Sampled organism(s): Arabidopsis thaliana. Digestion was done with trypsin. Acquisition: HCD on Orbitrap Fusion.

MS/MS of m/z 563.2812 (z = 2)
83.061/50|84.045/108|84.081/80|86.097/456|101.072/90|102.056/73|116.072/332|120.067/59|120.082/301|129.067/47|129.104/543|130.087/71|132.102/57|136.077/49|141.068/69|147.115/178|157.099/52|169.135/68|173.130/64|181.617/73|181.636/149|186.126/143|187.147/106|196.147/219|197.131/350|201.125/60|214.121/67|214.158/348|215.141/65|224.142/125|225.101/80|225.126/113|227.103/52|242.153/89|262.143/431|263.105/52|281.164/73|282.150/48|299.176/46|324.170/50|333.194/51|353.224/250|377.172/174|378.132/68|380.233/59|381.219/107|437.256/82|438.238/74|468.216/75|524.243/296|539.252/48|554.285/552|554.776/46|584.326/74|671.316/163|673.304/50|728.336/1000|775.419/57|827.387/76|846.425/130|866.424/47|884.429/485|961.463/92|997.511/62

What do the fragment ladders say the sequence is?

The precursor ion (m/z 563.2812, charge 2+) has a neutral mass of 1124.548 Da.

y series read C-terminus first; origin at water plus a proton (19.018):
y1 147.115: +128.097 = K
y2 262.143: +115.028 = D
y3 377.172: +115.029 = D
y4 524.243: +147.071 = F
y5 671.316: +147.073 = F
y6 728.336: +57.020 = G
y? 884.429: +156.093 = a gap that fits R, or G + V (order open)
y? 997.511: +113.082 = L/I
Subtract the last y ion from the whole peptide (MH+): 128.04 = Q

b series, reading in from the N-terminus, initial value a proton (1.007):
b2 242.153: +241.146 = a gap that fits L/I + Q (order open)
b3 299.176: +57.023 = G

Joining the ladders at b 299.176 and y 728.336: 99.05 = V

For the matched peptide, QLGVGFFDDK, the calculated mass is 1124.550 Da. Caveat: nothing in these steps tells L from I.

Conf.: 0.99
Marked peaks: 84.05 imm(Q-17), 84.08 imm(K-17), 86.10 imm(L/I), 101.07 a1, 120.08 imm(F), 129.10 y1-18, 130.09 y1-17, 147.12 y1, 157.10 internal GV, 214.12 internal GVG, 214.16 a2, 224.14 b2-18, 225.13 b2-17, 242.15 b2, 262.14 y2, 263.11 internal FD, 281.16 b3-18, 282.15 b3-17, 299.18 b3, 377.17 y3, 378.13 internal FDD, 380.23 b4-18, 381.22 b4-17, 437.26 b5-18, 438.24 b5-17, 524.24 y4, 554.29 prec-18^2, 554.78 prec-17^2, 584.33 b6-18, 671.32 y5, 728.34 y6, 846.43 b8-18, 866.42 y8-18, 884.43 y8, 961.46 b9-18, 997.51 y9